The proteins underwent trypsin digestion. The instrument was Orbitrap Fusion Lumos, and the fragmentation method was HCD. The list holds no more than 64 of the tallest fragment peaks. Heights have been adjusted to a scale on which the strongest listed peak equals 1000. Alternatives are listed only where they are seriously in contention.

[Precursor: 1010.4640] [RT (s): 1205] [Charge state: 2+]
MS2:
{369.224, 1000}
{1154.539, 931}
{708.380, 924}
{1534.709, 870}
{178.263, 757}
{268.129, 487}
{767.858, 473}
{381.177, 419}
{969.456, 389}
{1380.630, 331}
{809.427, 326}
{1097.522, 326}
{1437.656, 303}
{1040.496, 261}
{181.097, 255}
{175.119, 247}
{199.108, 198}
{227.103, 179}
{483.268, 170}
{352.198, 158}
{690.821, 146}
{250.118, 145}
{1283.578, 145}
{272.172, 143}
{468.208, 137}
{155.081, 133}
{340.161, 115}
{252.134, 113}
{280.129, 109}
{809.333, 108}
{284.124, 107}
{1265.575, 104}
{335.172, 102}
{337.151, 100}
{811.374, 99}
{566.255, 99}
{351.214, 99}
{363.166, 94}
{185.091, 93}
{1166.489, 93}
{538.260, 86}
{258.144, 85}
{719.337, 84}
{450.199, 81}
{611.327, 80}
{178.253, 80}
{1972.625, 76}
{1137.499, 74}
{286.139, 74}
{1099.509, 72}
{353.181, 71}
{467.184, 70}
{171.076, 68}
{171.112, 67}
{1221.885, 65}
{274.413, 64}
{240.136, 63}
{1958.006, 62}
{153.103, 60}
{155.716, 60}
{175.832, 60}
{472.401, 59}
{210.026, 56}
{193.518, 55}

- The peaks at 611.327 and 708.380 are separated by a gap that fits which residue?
  gap=97.053; residue=proline (P); residue mass=97.053

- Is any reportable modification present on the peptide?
  Yes, it is modified: acetylation on the N-terminus and carbamidomethylation on C13.

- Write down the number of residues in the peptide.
  Its length is 20 residues.

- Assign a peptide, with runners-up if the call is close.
  1. (ac)-ASPTSPGPEGGAC(cam)TPQNPPR, 99%

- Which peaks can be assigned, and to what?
  369.224 is y3, 1154.539 is y11, 708.380 is y6, 1534.709 is y15, 268.129 is int(SPT-H2O), 767.858 is y15^2+, 381.177 is b4-H2O, 969.456 is y8, 1380.630 is y13, 809.427 is y7, 1097.522 is y10, 1437.656 is y14, 1040.496 is y9, 181.097 is int(PT-H2O), 175.119 is y1, 199.108 is int(PT), 227.103 is int(PE), 483.268 is y4, 352.198 is y3-NH3, 690.821 is y13^2+, 1283.578 is y12, 272.172 is y2, 468.208 is b5-H2O, 155.081 is int(PG), 340.161 is int(PQN), 252.134 is int(PGP), 280.129 is b3-H2O, 284.124 is int(GPE), 1265.575 is y12-H2O, 811.374 is y16^2+, 351.214 is y3-H2O, 185.091 is int(SP), 719.337 is y14^2+, 611.327 is y5, 286.139 is int(SPT), 171.112 is int(PT-CO)

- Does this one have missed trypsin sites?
  There are none.

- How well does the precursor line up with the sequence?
  +0.9 ppm, based on a calculated m/z of 1010.4631.

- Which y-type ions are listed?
  y1, y2, y3, y4, y5, y6, y7, y8, y9, y10, y11, y12, y13, y14, y15 and y16.

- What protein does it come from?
  Isoform 2 of Ankyrin-2 (Ank2, Q8C8R3-2), residues 2 to 21.